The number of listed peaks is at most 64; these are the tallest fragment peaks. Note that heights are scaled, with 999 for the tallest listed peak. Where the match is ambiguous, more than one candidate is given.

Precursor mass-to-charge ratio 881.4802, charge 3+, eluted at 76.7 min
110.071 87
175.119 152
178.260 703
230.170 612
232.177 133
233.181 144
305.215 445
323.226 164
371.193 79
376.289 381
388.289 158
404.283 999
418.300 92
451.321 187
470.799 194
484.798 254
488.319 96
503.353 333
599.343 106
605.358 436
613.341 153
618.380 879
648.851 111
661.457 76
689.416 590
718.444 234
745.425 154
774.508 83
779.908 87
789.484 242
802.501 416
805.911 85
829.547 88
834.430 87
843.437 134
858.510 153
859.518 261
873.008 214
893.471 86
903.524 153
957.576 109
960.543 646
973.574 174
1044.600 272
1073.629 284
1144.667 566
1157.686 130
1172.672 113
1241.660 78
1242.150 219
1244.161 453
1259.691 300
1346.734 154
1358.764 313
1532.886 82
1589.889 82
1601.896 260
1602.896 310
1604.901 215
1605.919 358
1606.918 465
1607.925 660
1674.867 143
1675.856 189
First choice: [TMTpro]-K[TMTpro]AC[Carbamidomethyl]PC[Carbamidomethyl]ASSSQVLQELLSR (90%)
Mods: a TMTpro tag on the N-terminus, a TMTpro tag on K1, carbamidomethylation on C3 and carbamidomethylation on C5
Elemental formula: C99[13C]14H194N28[15N]4O35S2
Calculated mass: 2641.4177 Da
Explained intensity: 17%
Protein: Tenascin-R (Tnr, Q8BYI9)
Residues: 123-140
Measured neutral mass: 2641.419 Da
Residues the ladder does not order: K1-C3, P4-C5, S9-Q10, Q13-E14, L15-S17
Annotated peaks: y1 175.119, y4 488.319, y6 745.425, y7 858.510, y8 957.576, y10 1172.672, y11 1259.691, y12 1346.734, y15 1674.867, b3 2+ 484.798, b5 2+ 613.341, b6 2+ 648.851, b10 2+ 843.437, b10-H2O 2+ 834.430, tag ion 305.215, y15 isotope 1675.856

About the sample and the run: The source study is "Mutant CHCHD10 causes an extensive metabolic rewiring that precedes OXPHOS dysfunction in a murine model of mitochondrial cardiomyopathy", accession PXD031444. The specimen is from Mus musculus. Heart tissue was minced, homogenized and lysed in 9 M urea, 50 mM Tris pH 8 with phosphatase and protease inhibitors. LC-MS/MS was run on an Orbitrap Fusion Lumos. Conditions of this sample: material: heart. Cleavage enzyme: trypsin. Recorded with HCD fragmentation (instrument: Orbitrap Fusion Lumos).